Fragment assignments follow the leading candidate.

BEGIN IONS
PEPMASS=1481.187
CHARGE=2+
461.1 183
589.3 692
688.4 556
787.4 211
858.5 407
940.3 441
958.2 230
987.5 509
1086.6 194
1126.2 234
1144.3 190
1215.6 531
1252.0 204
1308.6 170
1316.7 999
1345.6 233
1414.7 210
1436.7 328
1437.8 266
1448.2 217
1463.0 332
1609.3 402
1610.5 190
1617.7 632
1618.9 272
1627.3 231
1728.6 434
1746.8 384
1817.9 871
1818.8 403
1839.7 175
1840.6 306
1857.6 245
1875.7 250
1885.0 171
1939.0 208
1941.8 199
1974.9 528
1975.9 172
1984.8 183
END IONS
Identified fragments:
| m/z | ion |
|---|---|
| 461.1 | y4 |
| 589.3 | y5 +K |
| 688.4 | y6 +V |
| 787.4 | y7 +V |
| 858.5 | y8 +A |
| 987.5 | y9 +E |
| 1086.6 | y10 +V |
| 1316.7 | y12 +TE |
| 1617.7 | y15 +STI |
| 1817.9 | y17 +AE |
| 1252.0 | y24^2+ |
| 958.2 | b9 |
| 1144.3 | b11 +GE |
| 1875.7 | b18 |
| 1974.9 | b19 +V |
| 940.3 | b9-H2O |
| 1126.2 | b11-H2O |
| 1857.6 | b18-H2O |
| 1215.6 | y11 or b12 |
| 1414.7 | b14-NH3 or b27^2+ |
| 1746.8 | y16 or b17 |
| 1818.8 | y17 isotope |
| 1975.9 | b19 isotope |
Interpretation: ESNEQGAEIGEAESTITEVEAVVKPTED
Estimated confidence: 99%
Formula: C122H197N31O54
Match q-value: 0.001
Protein match: Tubulin-specific chaperone A (P0643F09.19-1, Q6K6A8)
Residues: 85-112
Measured neutral mass: 2960.359 Da
Stretches of unproven order: E1-E4, Q5-I9, G10-E11, A12-E13, S14-I16, T17-E18, P25-D28

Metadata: Sample from Oryza sativa. Sample details: material: undifferentiated cultured cells; extract: tryptic digest. The protease used was trypsin. Spectra from LTQ Orbitrap. Low-resolution MS/MS; allow 0.5 m/z on fragment masses.